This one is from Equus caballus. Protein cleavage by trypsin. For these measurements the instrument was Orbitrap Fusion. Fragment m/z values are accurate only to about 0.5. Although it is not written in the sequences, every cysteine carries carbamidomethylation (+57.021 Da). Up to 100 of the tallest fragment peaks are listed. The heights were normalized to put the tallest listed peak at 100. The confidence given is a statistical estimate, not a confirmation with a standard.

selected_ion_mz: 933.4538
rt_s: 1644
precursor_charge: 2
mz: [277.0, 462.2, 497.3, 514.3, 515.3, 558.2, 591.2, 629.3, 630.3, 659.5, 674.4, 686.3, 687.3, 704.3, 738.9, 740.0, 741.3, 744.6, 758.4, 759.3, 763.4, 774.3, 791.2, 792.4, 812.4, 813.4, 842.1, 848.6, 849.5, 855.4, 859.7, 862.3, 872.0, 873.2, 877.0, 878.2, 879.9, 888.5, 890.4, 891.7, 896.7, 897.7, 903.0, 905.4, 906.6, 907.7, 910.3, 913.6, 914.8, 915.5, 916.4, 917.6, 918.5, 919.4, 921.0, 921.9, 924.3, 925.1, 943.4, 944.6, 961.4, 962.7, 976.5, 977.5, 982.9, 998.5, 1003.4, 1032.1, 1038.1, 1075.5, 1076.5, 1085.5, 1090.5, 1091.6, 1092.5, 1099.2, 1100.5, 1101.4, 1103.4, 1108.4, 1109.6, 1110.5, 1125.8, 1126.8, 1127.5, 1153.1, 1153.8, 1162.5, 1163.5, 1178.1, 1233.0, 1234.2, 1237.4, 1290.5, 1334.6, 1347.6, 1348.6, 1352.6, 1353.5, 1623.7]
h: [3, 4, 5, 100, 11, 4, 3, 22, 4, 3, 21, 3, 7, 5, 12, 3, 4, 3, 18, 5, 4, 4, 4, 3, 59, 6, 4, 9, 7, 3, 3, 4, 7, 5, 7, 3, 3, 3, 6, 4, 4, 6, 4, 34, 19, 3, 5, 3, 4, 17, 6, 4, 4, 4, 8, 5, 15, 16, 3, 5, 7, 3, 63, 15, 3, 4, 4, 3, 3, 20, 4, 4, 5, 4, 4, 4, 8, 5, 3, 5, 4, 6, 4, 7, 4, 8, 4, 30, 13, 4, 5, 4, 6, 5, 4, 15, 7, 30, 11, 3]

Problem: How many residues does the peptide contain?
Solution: Its length is 16 residues.

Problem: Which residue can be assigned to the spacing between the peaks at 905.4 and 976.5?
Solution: With a residue mass of 71.0, alanine (A) matches the gap of 71.1.

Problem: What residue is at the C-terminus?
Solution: Arginine, written R.

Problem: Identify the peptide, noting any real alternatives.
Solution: IEFEGQSVAFEDPNKR
Match confidence: 99%

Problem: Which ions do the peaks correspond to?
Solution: 514.3: y4, 629.3: y5, 758.4: y6, 905.4: y7, 976.5: y8, 1075.5: y9, 1162.5: y10, 1347.6: y12, 674.4: y12++, 738.9: y13++, 1623.7: y14, 812.4: y14++, 704.3: b6, 890.4: b8, 961.4: b9, 1352.6: b12, 497.3: y4-NH3, 888.5: y7-NH3, 558.2: b5-H2O, 686.3: b6-H2O, 687.3: b6-NH3, 774.3: b7-NH3, 943.4: b9-H2O, 1090.5: b10-H2O, 1334.6: b12-H2O, 763.4: a7, 924.3: p-H2O++, 515.3: y4 13C, 630.3: y5 13C, 759.3: y6 13C, 906.6: y7 13C, 977.5: y8 13C, 1076.5: y9 13C, 1163.5: y10 13C, 1348.6: y12 13C, 1353.5: b12 13C

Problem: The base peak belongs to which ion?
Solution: The ion y4 accounts for m/z 514.3: the last 4 residues (PNKR), charge 1+.